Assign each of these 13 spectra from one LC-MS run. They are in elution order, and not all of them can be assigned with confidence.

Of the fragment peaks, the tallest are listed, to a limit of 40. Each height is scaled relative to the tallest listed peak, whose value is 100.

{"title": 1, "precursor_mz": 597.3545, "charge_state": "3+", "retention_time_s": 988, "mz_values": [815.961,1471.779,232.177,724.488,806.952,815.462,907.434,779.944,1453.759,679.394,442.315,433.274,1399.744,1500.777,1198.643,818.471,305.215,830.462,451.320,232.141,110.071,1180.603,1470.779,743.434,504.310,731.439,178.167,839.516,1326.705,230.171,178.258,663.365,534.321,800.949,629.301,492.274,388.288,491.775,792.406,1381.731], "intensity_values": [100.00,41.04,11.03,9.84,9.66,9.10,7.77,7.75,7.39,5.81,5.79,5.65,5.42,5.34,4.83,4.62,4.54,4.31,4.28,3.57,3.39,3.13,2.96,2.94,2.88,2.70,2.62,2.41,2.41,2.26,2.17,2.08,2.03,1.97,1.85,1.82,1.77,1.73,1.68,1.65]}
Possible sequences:
- [TMTpro]-QTEEDK[TMTpro]K[TMTpro] [strong, 90%]
Error: +0.8 ppm | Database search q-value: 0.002 | Species: Mus musculus | Specificity: one end was not made by the enzyme
Fragment ions: 907.434: b5, 679.394: y6^2, 442.315: y2^2, 433.274: b1, 305.215: whole tag, 451.320: y1, 663.365: b3, 534.321: b2, 792.406: b4

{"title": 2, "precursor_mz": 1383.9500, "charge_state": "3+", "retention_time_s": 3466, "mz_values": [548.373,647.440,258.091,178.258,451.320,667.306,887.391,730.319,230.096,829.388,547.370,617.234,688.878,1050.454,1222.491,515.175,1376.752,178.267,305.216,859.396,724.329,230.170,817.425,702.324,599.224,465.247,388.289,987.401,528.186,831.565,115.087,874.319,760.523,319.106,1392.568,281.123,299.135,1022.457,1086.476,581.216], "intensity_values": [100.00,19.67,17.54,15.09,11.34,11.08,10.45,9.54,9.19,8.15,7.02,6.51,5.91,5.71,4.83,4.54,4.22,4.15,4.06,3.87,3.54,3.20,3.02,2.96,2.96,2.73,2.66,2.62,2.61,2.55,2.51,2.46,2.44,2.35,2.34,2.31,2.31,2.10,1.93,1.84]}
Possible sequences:
- [TMTpro]-C[Carbamidomethyl]SDGYYGDSTLGTSSDC[Carbamidomethyl]QPC[Carbamidomethyl]PC[Carbamidomethyl]PGGSSC[Carbamidomethyl]AIVPK[TMTpro] isolated at M+1 [strong, 90%]
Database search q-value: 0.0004 | Species: Mus musculus
Fragment ions: 548.373: y2, 647.440: y3, 258.091: int. PC[Carbamidomethyl], 451.320: y1, 667.306: b3, 887.391: b5, 230.096: int. PC[Carbamidomethyl]-CO, 688.878: y11^2, 1050.454: b6, 1222.491: b8, 515.175: int. PC[Carbamidomethyl]PC[Carbamidomethyl], 1376.752: y11, 305.216: whole tag, 859.396: a5, 724.329: b4, 817.425: y13^2, 465.247: b1, 831.565: y5, 760.523: y4, 319.106: int. SC[Carbamidomethyl]A, 1392.568: b10-H2O, 299.135: int. PGGS, 1022.457: a6

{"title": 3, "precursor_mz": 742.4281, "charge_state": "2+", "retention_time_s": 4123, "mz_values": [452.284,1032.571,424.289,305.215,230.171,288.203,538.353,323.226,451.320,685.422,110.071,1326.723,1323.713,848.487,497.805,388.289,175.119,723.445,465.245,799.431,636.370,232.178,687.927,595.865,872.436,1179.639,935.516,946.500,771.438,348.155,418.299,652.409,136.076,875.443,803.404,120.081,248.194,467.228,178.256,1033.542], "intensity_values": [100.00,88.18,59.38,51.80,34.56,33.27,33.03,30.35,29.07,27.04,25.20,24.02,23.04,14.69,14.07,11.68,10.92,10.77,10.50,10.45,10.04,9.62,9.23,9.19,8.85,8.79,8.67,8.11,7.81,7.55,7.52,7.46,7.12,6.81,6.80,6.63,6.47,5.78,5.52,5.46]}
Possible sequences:
- [TMTpro]-FPSYFSK[TMTpro] [very strong, 99%]
Error: +3.3 ppm | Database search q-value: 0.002 | Species: Mus musculus | Specificity: one end was not made by the enzyme
Fragment ions: 452.284: b1, 1032.571: y6, 424.289: a1, 305.215: whole tag, 538.353: y2, 451.320: y1, 685.422: y3, 848.487: y4, 799.431: b4, 636.370: b3, 935.516: y5, 946.500: b5, 771.438: a4, 348.155: int. PSY, 136.076: imm(Y), 120.081: imm(F), 1033.542: b6

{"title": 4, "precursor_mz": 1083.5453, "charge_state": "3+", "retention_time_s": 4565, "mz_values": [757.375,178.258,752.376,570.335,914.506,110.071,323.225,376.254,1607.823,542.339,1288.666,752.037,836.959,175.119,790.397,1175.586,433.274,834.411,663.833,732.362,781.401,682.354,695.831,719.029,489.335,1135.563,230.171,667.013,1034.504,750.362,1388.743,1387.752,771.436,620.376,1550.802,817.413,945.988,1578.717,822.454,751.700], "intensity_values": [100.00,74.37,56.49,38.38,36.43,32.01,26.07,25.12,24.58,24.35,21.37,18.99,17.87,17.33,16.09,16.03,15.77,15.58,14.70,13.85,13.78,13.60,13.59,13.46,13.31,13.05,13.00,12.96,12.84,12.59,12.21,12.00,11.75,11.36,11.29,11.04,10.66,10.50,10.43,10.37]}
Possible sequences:
- [TMTpro]-AGHPFM[Oxidation]WNEHLGYVLTC[Carbamidomethyl]PSNLGTGLR isolated at M+1 [moderate, 65%]
- [TMTpro]-AGHPFMW[Oxidation]NEHLGYVLTC[Carbamidomethyl]PSNLGTGLR isolated at M+1 [very weak, 20%]
- [TMTpro]-AGHP[Oxidation]FMWNEHLGYVLTC[Carbamidomethyl]PSNLGTGLR isolated at M+1 [very weak, 5%]
Species: Mus musculus
Fragment ions (best match): 570.335: b3, 914.506: y9, 110.071: imm(H), 376.254: b1, 1607.823: y15, 542.339: a3, 1288.666: y12, 175.119: y1, 1175.586: y11, 433.274: b2, 695.831: b9^2, 1135.563: y20-NH3^2, 1550.802: y14

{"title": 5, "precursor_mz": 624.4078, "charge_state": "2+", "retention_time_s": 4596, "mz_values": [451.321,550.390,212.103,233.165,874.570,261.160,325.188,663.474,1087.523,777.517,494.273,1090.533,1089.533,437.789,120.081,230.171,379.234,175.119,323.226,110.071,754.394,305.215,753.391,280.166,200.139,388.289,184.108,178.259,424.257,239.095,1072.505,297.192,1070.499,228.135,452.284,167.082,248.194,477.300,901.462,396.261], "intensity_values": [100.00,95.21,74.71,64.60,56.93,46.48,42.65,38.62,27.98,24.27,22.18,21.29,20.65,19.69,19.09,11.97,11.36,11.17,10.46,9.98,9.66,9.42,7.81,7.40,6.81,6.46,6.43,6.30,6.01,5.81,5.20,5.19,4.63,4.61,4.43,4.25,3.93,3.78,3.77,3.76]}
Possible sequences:
- FIIPNIVK[TMTpro] [very strong, 99%]
Error: +2.9 ppm | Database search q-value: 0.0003 | Species: Mus musculus
Fragment ions: 451.321: y1, 550.390: y2, 212.103: int. PN, 233.165: a2, 874.570: y5, 261.160: b2, 325.188: int. IPN, 663.474: y3, 777.517: y4, 437.789: y5^2, 120.081: imm(F), 305.215: whole tag, 200.139: int. NI-CO, 184.108: int. PN-CO, 424.257: int. PNIV, 228.135: int. NI

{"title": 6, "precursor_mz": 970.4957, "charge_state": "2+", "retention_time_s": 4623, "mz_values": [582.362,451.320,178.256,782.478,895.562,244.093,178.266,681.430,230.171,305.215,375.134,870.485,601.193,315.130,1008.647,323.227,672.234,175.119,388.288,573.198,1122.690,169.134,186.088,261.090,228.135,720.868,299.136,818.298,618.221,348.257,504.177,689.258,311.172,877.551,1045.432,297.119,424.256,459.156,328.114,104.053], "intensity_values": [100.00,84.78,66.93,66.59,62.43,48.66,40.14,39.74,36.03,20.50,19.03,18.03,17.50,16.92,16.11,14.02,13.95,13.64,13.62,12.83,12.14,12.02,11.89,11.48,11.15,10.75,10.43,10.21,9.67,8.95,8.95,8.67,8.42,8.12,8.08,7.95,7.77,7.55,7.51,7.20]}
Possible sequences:
- AGDMENAENILTVMK[TMTpro] [very strong, 99%]
Error: +2.7 ppm | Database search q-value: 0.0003 | Species: Mus musculus
Fragment ions: 582.362: y2, 451.320: y1, 782.478: y4, 895.562: y5, 244.093: b3, 681.430: y3, 305.215: whole tag, 375.134: b4, 601.193: b6-NH3, 315.130: int. ENA, 1008.647: y6, 672.234: b7-NH3, 1122.690: y7, 186.088: int. NA, 261.090: int. ME, 228.135: int. NI, 818.298: b8, 618.221: b6, 504.177: b5, 689.258: b7, 877.551: y5-H2O, 1045.432: b10, 297.119: int. ENA-H2O, 104.053: imm(M)

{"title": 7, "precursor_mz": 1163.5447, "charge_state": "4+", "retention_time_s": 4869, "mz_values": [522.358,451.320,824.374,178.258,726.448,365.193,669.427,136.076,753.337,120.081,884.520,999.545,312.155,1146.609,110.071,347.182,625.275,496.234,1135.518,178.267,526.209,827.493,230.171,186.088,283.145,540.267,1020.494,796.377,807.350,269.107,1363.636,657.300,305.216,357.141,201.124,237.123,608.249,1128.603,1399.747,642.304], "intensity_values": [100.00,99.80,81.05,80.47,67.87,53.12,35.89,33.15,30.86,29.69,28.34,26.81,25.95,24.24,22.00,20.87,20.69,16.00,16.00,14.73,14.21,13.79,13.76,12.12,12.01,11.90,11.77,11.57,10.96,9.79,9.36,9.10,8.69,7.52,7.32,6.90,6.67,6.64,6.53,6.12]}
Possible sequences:
- NLHMEQAPVDLDQPTSSFHVGTC[Carbamidomethyl]FANAESGTYFDGTGFAK[TMTpro] [strong, 90%]
Error: +2.2 ppm | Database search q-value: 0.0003 | Species: Mus musculus
Fragment ions: 522.358: y2, 451.320: y1, 824.374: b7, 726.448: y4, 365.193: b3, 669.427: y3, 136.076: imm(Y), 753.337: b6, 120.081: imm(F), 884.520: y6, 999.545: y7, 312.155: int. PVD, 1146.609: y8, 110.071: imm(H), 347.182: b3-H2O, 625.275: b5, 496.234: b4, 1135.518: b10, 526.209: int. HMEQ, 827.493: y5, 186.088: int. AN, 540.267: int. PVDLD, 1020.494: b9, 796.377: a7, 807.350: b7-NH3, 269.107: int. HM, 1363.636: b12, 657.300: int. PTSSFH, 305.216: whole tag, 608.249: b5-NH3, 1128.603: y8-H2O

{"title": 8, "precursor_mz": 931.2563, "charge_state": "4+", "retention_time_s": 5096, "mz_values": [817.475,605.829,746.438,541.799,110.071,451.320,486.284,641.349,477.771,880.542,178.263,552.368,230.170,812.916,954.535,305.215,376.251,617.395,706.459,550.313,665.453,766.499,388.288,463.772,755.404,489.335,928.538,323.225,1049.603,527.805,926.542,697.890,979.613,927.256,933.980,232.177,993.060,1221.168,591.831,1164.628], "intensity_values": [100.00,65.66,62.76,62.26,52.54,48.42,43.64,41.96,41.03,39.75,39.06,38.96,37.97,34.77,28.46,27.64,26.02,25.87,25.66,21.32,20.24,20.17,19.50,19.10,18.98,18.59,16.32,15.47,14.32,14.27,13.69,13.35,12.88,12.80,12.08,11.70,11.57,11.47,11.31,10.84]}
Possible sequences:
- [TMTpro]-ALQEAHQQALDDLQ[Deamidated]AEEDK[TMTpro]VNTLTK[TMTpro] [very strong, 99%]
Error: -0.8 ppm | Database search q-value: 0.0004
Fragment ions: 817.475: b5, 605.829: b8^2, 746.438: b4, 541.799: b7^2, 110.071: imm(H), 451.320: y1, 641.349: b9^2, 477.771: b6^2, 880.542: y5, 552.368: y2, 812.916: b12^2, 954.535: b6, 305.215: whole tag, 376.251: b1, 617.395: b3, 706.459: y7^2, 665.453: y3, 766.499: y4, 755.404: b11^2, 489.335: b2, 928.538: y11^2, 1049.603: y13^2, 926.542: a6, 697.890: b10^2, 979.613: y6, 933.980: b14^2, 993.060: y12^2, 1221.168: y16^2, 1164.628: y15^2

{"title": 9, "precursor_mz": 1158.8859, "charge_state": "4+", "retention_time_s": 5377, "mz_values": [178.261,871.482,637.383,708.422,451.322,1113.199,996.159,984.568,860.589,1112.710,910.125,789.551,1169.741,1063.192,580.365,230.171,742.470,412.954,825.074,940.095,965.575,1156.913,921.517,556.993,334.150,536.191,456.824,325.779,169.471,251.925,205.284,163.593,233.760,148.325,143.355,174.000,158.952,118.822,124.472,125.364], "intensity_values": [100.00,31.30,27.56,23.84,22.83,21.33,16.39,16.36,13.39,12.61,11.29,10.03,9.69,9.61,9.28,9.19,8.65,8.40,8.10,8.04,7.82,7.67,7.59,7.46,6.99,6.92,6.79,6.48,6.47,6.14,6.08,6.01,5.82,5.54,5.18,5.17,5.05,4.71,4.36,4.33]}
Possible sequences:
- [TMTpro]-VK[TMTpro]K[TMTpro]PVIAAVN[Deamidated]GYALGGGC[Carbamidomethyl]ELAM[Oxidation]MC[Carbamidomethyl]DIIYAGEK[TMTpro] [weak, 40%]
- [TMTpro]-VK[TMTpro]K[TMTpro]PVIAAVN[Deamidated]GYALGGGC[Carbamidomethyl]ELAMM[Oxidation]C[Carbamidomethyl]DIIYAGEK[TMTpro] [weak, 40%]
- something unlisted [very weak, 20%]
Species: Mus musculus
Fragment ions (best match): 871.482: y5, 637.383: y3, 708.422: y4, 451.322: y1, 1113.199: b13^2, 996.159: b11^2, 984.568: y6, 860.589: b8^2, 910.125: b9^2, 789.551: b6^2, 1169.741: b14^2, 580.365: y2, 742.470: b13^3, 825.074: b7^2

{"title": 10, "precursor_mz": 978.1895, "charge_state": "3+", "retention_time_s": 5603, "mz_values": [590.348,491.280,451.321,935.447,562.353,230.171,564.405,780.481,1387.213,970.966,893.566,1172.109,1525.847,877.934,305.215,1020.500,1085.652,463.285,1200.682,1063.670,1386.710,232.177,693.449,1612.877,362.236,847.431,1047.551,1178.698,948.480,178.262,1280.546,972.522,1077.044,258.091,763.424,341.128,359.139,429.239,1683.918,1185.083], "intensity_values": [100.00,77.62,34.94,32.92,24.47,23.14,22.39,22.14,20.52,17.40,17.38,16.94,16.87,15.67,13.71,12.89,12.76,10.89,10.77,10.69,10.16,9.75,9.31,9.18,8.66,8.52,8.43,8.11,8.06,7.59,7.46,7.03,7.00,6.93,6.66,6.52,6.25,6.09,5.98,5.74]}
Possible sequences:
- [TMTpro]-GEVPC[Carbamidomethyl]TVTTASPLDDAVLSELK[TMTpro] + a sodium ion in place of a proton (+21.982 Da) (site open) [strong, 90%]
Species: Mus musculus
Fragment ions: 590.348: b3, 491.280: b2, 451.321: y1, 562.353: a3, 564.405: y2, 780.481: y4, 893.566: y5, 1172.109: y19^2, 1525.847: y11, 305.215: whole tag, 463.285: a2, 1063.670: y7, 693.449: y3, 1612.877: y12, 362.236: b1, 847.431: b5, 1047.551: b7, 1178.698: y8, 948.480: b6, 972.522: precursor-NH3^3, 258.091: int. PC[Carbamidomethyl], 763.424: y11^2, 341.128: int. PC[Carbamidomethyl]T-H2O, 359.139: int. PC[Carbamidomethyl]T, 1683.918: y13

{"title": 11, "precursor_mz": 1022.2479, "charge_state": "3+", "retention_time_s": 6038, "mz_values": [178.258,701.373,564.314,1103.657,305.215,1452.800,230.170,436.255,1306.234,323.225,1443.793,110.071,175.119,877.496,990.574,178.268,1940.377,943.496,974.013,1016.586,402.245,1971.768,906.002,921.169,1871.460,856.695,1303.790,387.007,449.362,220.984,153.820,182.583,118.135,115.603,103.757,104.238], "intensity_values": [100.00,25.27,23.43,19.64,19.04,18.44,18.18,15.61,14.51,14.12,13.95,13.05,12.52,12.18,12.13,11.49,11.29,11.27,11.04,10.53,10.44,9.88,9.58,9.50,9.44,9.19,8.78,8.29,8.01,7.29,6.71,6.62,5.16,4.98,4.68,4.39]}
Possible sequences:
- [TMTpro]-MQHLEQTLNK[TMTpro]ELISQFLLNR isolated at M+1 [moderate, 75%]
- [TMTpro]-MQHLEQTLN[Deamidated]K[TMTpro]ELISQFLLNR [very weak, 10%]
- something unlisted [very weak, 15%]
Species: Mus musculus
Fragment ions (best match): 701.373: b3, 564.314: b2, 1103.657: y9, 305.215: whole tag, 436.255: b1, 1306.234: y19-NH3^2, 110.071: imm(H), 175.119: y1, 877.496: y7, 990.574: y8, 943.496: b5, 402.245: y3

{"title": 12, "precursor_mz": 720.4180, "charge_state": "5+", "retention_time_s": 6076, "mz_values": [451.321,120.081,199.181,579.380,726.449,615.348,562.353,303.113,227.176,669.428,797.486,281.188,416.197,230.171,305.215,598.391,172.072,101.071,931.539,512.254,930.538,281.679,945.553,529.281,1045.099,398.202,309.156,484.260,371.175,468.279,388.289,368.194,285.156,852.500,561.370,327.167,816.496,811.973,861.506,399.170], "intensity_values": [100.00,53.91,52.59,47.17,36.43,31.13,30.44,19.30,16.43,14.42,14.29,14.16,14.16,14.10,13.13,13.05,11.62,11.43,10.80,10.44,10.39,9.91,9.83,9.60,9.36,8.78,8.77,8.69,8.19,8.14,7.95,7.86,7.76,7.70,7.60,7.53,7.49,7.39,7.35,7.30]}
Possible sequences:
- LLGNMIVIVLGHHLGK[TMTpro]DFTPAAQAAFQK[TMTpro] [weak, 60%]
- something unlisted [weak, 40%]
Fragment ions: 451.321: y1, 120.081: imm(F), 199.181: a2, 579.380: y2, 726.449: y3, 562.353: y2-NH3, 303.113: int. GNM, 227.176: b2, 797.486: y4, 416.197: int. LGNM, 305.215: whole tag, 172.072: int. GN, 101.071: imm(Q), 512.254: b5-NH3, 281.679: y2-NH3^2, 529.281: b5, 368.194: int. PAAQ, 285.156: int. LGN, 561.370: y2-H2O

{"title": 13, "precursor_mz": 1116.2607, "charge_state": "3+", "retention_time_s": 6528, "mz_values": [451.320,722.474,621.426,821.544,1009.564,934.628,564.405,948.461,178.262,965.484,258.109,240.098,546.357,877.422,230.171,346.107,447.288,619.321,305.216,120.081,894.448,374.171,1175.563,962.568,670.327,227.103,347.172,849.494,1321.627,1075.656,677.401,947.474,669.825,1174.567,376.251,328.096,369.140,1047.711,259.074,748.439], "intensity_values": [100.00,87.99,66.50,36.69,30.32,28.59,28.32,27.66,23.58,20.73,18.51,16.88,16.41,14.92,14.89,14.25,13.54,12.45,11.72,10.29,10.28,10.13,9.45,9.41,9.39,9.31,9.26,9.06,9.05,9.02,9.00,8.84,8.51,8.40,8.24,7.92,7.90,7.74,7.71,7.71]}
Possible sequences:
- QFAPIHAEAPEFIEM[Oxidation]SVEQEILVTGIK[TMTpro] [strong, 90%]
Error: +3.3 ppm | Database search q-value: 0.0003 | Species: Mus musculus
Fragment ions: 451.320: y1, 722.474: y4, 621.426: y3, 821.544: y5, 934.628: y6, 564.405: y2, 948.461: b9-NH3, 965.484: b9, 258.109: int. EQ, 240.098: int. EQ-H2O, 877.422: b8-NH3, 619.321: int. PIHAEA, 305.216: whole tag, 120.081: imm(F), 894.448: b8, 374.171: int. PEF, 670.327: b12^2 isotope, 227.103: int. PE, 347.172: b3, 1321.627: b12-NH3, 947.474: b9-H2O, 669.825: b12^2, 1047.711: y7

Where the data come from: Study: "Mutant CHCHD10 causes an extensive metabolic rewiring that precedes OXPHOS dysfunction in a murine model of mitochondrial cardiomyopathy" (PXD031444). Sample origin: Mus musculus. Recorded for this sample: material: heart. The peptides come from proteins digested with trypsin. Data were collected with HCD fragmentation on Orbitrap Fusion Lumos.